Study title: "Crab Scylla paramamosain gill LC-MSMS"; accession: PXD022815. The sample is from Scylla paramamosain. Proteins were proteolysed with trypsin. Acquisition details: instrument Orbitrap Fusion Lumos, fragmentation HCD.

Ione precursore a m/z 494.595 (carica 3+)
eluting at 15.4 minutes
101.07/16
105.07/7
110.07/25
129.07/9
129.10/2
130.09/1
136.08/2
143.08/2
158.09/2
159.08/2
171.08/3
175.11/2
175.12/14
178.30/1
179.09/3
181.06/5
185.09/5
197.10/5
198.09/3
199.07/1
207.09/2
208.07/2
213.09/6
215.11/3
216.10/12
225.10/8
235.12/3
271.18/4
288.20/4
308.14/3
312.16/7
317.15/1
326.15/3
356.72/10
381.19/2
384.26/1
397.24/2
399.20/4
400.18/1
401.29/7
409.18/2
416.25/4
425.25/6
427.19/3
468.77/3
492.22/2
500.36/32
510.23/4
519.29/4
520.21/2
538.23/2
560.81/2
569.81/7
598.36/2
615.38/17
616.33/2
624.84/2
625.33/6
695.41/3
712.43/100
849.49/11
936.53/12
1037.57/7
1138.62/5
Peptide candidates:
1) GASQTTSHPDVIIR (near certain)
PTMs: none
Molecular formula: C62H104N20O22
Calculated monoisotopic mass: 1480.7634 Da
Explained intensity: 86%
Bond coverage: 12 of 13
Protein: Basement membrane-specific heparan sulfate proteoglycan core protein-like (O3P69_003489, A0AAW0UHW4)
Location: 2200-2213
Species: Scylla paramamosain
Measured neutral mass: 1480.763 Da
Cleavage: one end was not made by the enzyme
What each peak is: y6 (712.43) | y4 (500.36) | immonium H (110.07) | y5 (615.38) | a2 (101.07) | y1 (175.12) | b3 (216.10) | y8 (936.53) | y7 (849.49) | y6++ (356.72) | b2 (129.07) | internal SH (225.10) | internal PDV (312.16) | y10++ (569.81) | y9 (1037.57) | y3 (401.29) | y7++ (425.25) | internal PD (213.09) | y11-NH3++ (625.33) | internal SH-CO (197.10) | y10 (1138.62) | internal PD-CO (185.09) | y2 (288.20) | y9++ (519.29) | y7-H2O++ (416.25) | y2-NH3 (271.18) | b3-H2O (198.09) | b4-H2O (326.15) | y6-NH3 (695.41) | y8++ (468.77) | b5-H2O (427.19) | internal HP (235.12) | y5-NH3 (598.36) | y1-NH3 (158.09) | y10-H2O++ (560.81) | internal SH-H2O (207.09) | y11-H2O++ (624.84) | internal AS (159.08) | internal SQT (317.15) | y3-NH3 (384.26)